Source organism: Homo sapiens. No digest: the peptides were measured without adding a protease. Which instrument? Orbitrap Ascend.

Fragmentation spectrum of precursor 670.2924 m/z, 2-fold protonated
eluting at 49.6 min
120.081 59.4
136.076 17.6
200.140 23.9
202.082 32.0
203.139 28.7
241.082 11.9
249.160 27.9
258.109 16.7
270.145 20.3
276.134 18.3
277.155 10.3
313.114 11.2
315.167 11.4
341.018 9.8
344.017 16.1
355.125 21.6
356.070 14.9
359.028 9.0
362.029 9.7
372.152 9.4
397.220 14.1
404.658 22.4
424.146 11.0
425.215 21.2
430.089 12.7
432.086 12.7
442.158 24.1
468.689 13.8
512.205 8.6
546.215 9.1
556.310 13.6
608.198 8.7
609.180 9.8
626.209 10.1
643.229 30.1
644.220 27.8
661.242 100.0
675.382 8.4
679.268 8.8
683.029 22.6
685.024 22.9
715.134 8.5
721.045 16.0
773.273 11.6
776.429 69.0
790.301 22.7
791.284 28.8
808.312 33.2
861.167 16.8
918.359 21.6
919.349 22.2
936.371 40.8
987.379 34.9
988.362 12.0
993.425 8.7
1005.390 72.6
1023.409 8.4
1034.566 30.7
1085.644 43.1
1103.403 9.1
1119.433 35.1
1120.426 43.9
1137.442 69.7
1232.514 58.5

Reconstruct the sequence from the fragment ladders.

A neutral mass of 1338.570 Da follows from the precursor at m/z 670.2924 with charge 2+.

b ladder, starting at 1.007 for a proton, read from the N-terminus:
b2 258.109: +257.102 = a gap that fits A + W, or E + Q (order open)
b3 372.152: +114.043 = N
b5 546.215: +174.063 = a gap that fits A + C, or S + S (order open)
b6 661.242: +115.027 = D
b7 808.312: +147.070 = F
b8 936.371: +128.059 = Q
b9 1023.409: +87.038 = S
b10 1137.442: +114.033 = N
Taking water and the last b ion from MH+ leaves 184.12 = a gap that fits A + L/I (order open)

From these steps alone: [257.102 Da]N[174.063 Da]DFQSN[184.12 Da].

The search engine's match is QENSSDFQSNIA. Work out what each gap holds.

QE accounts for the 257.102 gap (calc. 257.101).
SS accounts for the 174.063 gap (calc. 174.064).
IA accounts for the 184.12 gap (calc. 184.121).
Its calculated mass is 1338.569 Da, and the precursor gives 1338.570.

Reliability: 0.99
Fragment assignments: 203.139 is y2 +IA; 258.109 is b2 +QE; 372.152 is b3 +N; 546.215 is b5 +SS; 661.242 is b6 +D; 808.312 is b7 +F; 936.371 is b8 +Q; 1023.409 is b9 +S; 1137.442 is b10 +N; 241.082 is b2-17; 355.125 is b3-17; 442.158 is b4-17; 643.229 is b6-18; 644.220 is b6-17; 790.301 is b7-18; 791.284 is b7-17; 918.359 is b8-18; 919.349 is b8-17; 1005.390 is b9-18; 1119.433 is b10-18; 1120.426 is b10-17; 1232.514 is b11-18; 202.082 is NS internal; 276.134 is FQ internal; 315.167 is SNI internal; 120.081 is imm(F)